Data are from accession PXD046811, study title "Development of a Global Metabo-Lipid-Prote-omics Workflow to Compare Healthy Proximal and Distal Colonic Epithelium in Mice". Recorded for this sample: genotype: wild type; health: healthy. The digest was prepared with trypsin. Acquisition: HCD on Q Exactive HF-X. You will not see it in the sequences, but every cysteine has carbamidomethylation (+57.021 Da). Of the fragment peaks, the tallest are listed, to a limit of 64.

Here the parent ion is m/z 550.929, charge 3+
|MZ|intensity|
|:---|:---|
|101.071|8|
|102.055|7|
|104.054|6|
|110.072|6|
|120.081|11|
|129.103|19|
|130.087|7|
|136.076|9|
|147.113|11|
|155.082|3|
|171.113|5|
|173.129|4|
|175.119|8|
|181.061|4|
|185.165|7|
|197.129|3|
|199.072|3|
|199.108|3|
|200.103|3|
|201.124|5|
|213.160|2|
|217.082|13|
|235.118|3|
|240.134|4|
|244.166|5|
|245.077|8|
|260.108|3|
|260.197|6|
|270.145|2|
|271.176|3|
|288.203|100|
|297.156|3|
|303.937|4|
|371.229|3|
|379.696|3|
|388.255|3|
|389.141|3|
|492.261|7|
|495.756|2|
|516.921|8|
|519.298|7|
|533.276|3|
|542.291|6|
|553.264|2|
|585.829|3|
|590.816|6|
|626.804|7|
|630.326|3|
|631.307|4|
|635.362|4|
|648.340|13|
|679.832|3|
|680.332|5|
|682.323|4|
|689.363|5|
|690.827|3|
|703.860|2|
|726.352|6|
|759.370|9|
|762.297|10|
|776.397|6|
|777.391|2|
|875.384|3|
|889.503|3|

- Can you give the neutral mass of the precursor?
  1649.765 Da, obtained as 3 × (m/z − 1.00728).

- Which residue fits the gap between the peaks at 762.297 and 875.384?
  The peaks are 113.087 apart, matching leucine or isoleucine (L/I) with residue mass 113.084.

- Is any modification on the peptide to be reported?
  No modification to report.

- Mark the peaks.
  y1+ at 147.113; y2+ at 260.197; y3+ at 388.255; y4+ at 519.298; y5+ at 648.340; y6+ at 776.397; y11++ at 703.860; b2+ at 245.077; b6+ at 762.297; b7+ at 875.384; y1-H2O+ at 129.103; y1-NH3+ at 130.087; y3-NH3+ at 371.229; y5-H2O+ at 630.326; y5-NH3+ at 631.307; y6-NH3+ at 759.370; y6-H2O++ at 379.696; a2+ at 217.082; imm Q at 101.071; imm E at 102.055; imm M at 104.054

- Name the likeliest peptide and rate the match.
  DEEKMELQEMQLK
Est. probability: 99%

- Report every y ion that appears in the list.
  y1, y2, y3, y4, y5, y6 and y11.

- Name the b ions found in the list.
  b2, b6 and b7.

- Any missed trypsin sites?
  Yes, 1; the enzyme did not cut after K4.